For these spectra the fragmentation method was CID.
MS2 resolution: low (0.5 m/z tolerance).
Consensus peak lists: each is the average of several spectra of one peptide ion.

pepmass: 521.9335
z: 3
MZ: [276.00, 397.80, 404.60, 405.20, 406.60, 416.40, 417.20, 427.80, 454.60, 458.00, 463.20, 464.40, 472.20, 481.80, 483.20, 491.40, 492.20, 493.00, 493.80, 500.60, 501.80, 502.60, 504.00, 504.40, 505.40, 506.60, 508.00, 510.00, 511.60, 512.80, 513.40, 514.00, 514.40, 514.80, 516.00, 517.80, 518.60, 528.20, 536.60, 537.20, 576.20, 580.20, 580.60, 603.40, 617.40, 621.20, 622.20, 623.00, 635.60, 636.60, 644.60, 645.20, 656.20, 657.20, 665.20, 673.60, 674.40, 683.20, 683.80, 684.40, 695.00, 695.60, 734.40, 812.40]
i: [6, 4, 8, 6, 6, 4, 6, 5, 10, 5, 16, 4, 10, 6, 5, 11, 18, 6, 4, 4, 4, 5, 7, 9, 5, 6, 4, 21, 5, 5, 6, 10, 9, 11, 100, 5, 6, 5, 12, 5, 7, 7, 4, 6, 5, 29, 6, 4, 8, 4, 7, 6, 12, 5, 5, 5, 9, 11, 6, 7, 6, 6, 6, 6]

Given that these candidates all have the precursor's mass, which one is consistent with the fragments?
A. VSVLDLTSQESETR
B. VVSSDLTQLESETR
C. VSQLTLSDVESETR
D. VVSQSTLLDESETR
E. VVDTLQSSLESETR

Choice E (VVDTLQSSLESETR).

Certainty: 0.99
Ion assignments:
- prec-H2O+++, 516.00
- y5, 621.20
- y4, 492.20
- b9-H2O++, 463.20
- b10++, 536.60
- b6, 656.20
- y12++, 683.20
- b9++, 472.20
- y8++, 454.60
- y12-H2O++, 674.40
- y5 iso1, 622.20
- y3, 405.20
- y6, 734.40
- b6 iso1, 657.20
- b5, 528.20